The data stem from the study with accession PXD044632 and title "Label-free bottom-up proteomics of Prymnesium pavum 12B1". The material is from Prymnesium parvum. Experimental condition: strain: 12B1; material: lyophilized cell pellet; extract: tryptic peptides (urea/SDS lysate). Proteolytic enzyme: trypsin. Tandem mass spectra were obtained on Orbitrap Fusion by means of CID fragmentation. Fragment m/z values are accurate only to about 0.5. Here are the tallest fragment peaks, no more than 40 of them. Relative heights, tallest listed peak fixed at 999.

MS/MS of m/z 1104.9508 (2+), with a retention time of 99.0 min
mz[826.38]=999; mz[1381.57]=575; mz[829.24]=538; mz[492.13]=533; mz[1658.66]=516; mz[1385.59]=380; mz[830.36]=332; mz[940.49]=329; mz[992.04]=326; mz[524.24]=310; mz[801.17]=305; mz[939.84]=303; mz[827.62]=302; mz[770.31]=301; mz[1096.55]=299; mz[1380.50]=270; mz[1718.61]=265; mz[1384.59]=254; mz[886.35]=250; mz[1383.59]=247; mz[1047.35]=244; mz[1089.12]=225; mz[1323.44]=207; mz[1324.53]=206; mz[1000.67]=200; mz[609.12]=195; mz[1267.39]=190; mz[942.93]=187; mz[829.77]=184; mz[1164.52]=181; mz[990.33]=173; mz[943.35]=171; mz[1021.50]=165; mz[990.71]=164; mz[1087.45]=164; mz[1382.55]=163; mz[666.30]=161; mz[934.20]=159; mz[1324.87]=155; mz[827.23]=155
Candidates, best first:
- [Gln->pyro-Glu]-QGYGYGGYGGYGGYGGGYGPYR (fairly high)
Modified residues: cyclisation to pyroglutamate on the N-terminus; Elemental formula: C103H125N25O31; Precursor mass error: -4.7 ppm; Share of listed intensity explained: 47%; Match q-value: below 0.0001; From protein: Uncharacterized protein (AB1Y20_014688, A0AB34IBK7); Species: Prymnesium parvum; Stretches of unproven order: Q1-Y3, G4-Y5, Y11-Y14, G15-Y18, G19-R22
Peak identities:
mz,ion
492.13,y(4)+
524.24,a(5)+
609.12,b(6)+
666.30,b(7)+
801.17,y(16)++ or a(8)+
826.38,y(8)+
827.23,y(8)+ isotope
829.24,b(8)+
829.77,y(17)++
886.35,b(9)+
939.84,y(19)++
943.35,b(10)+
1323.44,y(13)+
1324.53,y(13)+ isotope
1380.50,y(14)+
1383.59,b(14)+
1384.59,b(14)+ isotope